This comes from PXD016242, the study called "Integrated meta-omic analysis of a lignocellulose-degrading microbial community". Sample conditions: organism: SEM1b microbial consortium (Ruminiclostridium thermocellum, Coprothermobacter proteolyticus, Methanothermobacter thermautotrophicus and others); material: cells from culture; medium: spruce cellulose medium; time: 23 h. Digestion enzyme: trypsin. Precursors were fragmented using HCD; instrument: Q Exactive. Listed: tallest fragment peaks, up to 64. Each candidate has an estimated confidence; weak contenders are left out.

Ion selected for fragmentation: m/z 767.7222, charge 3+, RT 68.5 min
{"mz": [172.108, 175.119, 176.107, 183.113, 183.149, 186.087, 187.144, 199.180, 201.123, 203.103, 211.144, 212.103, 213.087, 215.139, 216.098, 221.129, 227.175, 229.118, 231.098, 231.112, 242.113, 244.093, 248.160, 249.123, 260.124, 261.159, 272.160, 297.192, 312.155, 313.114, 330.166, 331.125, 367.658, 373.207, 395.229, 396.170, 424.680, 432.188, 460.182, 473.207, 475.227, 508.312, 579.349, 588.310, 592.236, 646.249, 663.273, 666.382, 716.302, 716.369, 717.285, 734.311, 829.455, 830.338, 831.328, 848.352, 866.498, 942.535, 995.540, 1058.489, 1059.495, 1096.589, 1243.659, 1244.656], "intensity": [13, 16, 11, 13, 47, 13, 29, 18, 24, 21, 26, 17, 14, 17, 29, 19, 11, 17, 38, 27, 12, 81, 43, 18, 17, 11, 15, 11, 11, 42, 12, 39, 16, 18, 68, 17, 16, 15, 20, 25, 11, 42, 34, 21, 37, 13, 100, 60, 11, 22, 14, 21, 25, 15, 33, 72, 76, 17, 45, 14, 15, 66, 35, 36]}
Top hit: (cam)-ADSFNAAGGPLFTEVTSALFTK
Chance of being right: 0.70
Close rivals: none
Precursor neutral mass: 2300.145 Da
What each peak is:
183.11 → internal VT-H2O
183.15 → internal PL-CO
186.09 → internal NA
201.12 → internal VT
203.10 → internal TE-CO
211.14 → internal PL
212.10 → internal GGP
213.09 → internal TE-H2O
216.10 → a2
221.13 → internal FT-CO
229.12 → internal EV
231.10 → internal TE
231.11 → internal FT-H2O
242.11 → internal TSA-H2O
244.09 → b2
248.16 → y2
249.12 → internal FT
260.12 → internal TSA
261.16 → internal LF
272.16 → internal SAL
312.16 → internal TEV-H2O
313.11 → b3-H2O
330.17 → internal TEV
331.13 → b3
373.21 → internal TSAL
395.23 → y3
460.18 → b4-H2O
508.31 → y4
579.35 → y5
592.24 → b5
646.25 → b6-NH3
663.27 → b6
666.38 → y6
716.30 → b7-H2O
717.29 → b7-NH3
734.31 → b7
830.34 → b9-H2O
831.33 → b9-NH3
848.35 → b9
866.50 → y8
995.54 → y9
1058.49 → b11
1059.50 → b11 iso1
1096.59 → y10
1243.66 → y11
1244.66 → y11 iso1